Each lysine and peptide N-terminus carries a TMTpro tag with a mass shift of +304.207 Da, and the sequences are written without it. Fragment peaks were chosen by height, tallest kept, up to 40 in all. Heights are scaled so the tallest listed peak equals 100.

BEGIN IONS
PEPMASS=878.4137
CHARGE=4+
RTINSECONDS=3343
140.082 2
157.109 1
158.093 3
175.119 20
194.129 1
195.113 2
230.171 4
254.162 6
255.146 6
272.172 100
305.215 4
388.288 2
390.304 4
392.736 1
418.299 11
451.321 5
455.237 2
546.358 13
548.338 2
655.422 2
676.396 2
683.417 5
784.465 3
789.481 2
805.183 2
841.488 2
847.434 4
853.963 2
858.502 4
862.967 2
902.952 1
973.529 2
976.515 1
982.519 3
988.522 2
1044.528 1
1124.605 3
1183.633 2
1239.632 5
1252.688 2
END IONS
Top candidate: LQHTGPADDGATRS[+79.9663]PS[+79.9663]IDS[+79.9663]IQKDPR - low, 60% / LQHTGPADDGAT[+79.9663]RSPS[+79.9663]IDS[+79.9663]IQKDPR - very low, 10% / LQHTGPADDGAT[+79.9663]RS[+79.9663]PSIDS[+79.9663]IQKDPR - very low, 5% / LQHTGPADDGAT[+79.9663]RS[+79.9663]PS[+79.9663]IDSIQKDPR - very low, 5%
Localization is not certain.
Protein: Plakophilin-4 (Pkp4, Q68FH0)
Position in protein: 496-520
Species: Mus musculus
Measured neutral mass: 3509.626 Da
Ions assigned (best match):
272.172: y2
175.119: y1
546.358: b2
418.299: b1
254.162: y2-H2O
255.146: y2-NH3
683.417: b3
1239.632: b9
305.215: whole tag
847.434: b14-H3PO4++
390.304: a1
1124.605: b8
158.093: y1-NH3
784.465: b4
655.422: a3
789.481: internal-IQKD
676.396: internal-QKD
841.488: b5
548.338: internal-KD
157.109: y1-H2O
392.736: b4++

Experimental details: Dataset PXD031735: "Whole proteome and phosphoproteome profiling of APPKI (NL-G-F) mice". Sample origin: Mus musculus. Conditions of this sample: material: brain. The peptides result from digestion with trypsin. Acquisition: HCD on Q Exactive HF.